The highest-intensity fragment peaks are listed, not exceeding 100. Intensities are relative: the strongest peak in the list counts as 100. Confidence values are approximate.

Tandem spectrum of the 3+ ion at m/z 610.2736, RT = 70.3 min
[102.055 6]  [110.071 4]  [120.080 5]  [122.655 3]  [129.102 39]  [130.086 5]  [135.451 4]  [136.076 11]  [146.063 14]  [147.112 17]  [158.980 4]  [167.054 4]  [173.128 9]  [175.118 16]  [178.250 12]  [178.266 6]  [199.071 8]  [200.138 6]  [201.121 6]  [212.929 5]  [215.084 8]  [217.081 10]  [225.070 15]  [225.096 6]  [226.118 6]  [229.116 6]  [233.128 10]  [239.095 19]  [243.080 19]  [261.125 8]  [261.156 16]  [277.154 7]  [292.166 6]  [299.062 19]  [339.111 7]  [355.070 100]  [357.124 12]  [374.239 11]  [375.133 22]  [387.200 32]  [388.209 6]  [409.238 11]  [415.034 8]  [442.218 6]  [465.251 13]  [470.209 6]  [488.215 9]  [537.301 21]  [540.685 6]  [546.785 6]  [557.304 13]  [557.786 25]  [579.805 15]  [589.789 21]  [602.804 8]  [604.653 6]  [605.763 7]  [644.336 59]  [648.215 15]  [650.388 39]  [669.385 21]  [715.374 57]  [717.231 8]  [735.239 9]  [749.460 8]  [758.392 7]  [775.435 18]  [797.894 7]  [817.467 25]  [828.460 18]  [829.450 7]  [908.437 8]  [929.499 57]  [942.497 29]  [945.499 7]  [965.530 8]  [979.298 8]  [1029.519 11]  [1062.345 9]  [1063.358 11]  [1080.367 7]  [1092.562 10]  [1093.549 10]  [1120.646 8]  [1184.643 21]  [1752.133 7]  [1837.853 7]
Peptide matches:
- HM(ox)M(ox)SESEDTVLYLNK	secure, 99%
Monoisotopic mass: 1827.8019 Da; Precursor error: -1.6 ppm; Explained intensity: 20%; Observed mass: 1827.799 Da; Residues the ladder does not order: H1-E5
Fragment annotation: 102.055 -> imm E, 110.071 -> imm H, 129.102 -> y1-H2O+, 130.086 -> y1-NH3+, 136.076 -> imm Y, 147.112 -> y1+, 261.156 -> y2+, 374.239 -> y3+, 537.301 -> y4+, 540.685 -> b9++, 648.215 -> b5+, 650.388 -> y5+, 717.231 -> b6-H2O+, 735.239 -> b6+, 749.460 -> y6+, 965.530 -> y8+, 979.298 -> b8+, 1062.345 -> b9-H2O+, 1080.367 -> b9+

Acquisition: Sample details: organism: Saccharomyces cerevisiae. The digesting enzyme was trypsin. The peptide ions were fragmented by HCD.